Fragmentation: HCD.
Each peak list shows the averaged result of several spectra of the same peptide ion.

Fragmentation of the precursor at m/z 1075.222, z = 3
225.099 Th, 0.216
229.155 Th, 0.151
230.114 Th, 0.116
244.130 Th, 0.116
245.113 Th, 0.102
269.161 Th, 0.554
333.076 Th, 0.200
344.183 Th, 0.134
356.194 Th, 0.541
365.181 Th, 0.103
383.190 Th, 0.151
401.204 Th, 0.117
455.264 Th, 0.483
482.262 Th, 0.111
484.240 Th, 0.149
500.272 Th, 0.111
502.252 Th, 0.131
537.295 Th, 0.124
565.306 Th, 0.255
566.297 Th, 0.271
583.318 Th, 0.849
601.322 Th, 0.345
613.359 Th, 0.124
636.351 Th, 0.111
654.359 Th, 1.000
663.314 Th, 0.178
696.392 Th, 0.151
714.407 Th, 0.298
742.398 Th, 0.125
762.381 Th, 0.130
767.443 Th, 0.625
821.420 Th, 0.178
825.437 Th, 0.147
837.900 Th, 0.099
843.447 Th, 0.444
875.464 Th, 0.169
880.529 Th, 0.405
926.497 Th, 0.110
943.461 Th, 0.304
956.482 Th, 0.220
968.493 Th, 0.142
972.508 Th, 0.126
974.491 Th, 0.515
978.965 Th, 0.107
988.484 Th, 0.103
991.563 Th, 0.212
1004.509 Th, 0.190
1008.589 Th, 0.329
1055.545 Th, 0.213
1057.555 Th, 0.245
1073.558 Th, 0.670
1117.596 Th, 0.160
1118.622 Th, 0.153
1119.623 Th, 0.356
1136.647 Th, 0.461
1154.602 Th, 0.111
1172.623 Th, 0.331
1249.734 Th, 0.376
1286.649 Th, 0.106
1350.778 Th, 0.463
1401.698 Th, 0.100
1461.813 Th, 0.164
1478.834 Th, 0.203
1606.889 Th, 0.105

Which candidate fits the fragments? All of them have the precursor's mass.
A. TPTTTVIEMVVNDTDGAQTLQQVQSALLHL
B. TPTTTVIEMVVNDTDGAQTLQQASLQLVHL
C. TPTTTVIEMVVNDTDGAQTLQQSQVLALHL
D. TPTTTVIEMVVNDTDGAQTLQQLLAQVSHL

(D)

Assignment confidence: 99%
Peak assignments:
- y6, 654.36
- y5, 583.32
- b10, 1073.56
- y7, 767.44
- y2, 269.16
- y3, 356.19
- b9, 974.49
- y4, 455.26
- y12, 1350.78
- y10, 1136.65
- b8, 843.45
- y8, 880.53
- y11, 1249.73
- y10-17, 1119.62
- b6, 601.32
- b11, 1172.62
- y9, 1008.59
- b7, 714.41
- y5-17, 566.30
- y5-18, 565.31
- b9-18, 956.48
- internal SH, 225.10
- b10-18, 1055.55
- y9-17, 991.56
- y13, 1478.83
- y13-17, 1461.81
- b4-18, 383.19
- b7-18, 696.39
- b5-18, 484.24
- b8-18, 825.44
- b5, 502.25
- internal PTTTVI, 613.36
- b4, 401.20
- internal QT, 230.11
- internal PTTTV, 500.27
- y6-18, 636.35
- y15, 1606.89
- b13, 1401.70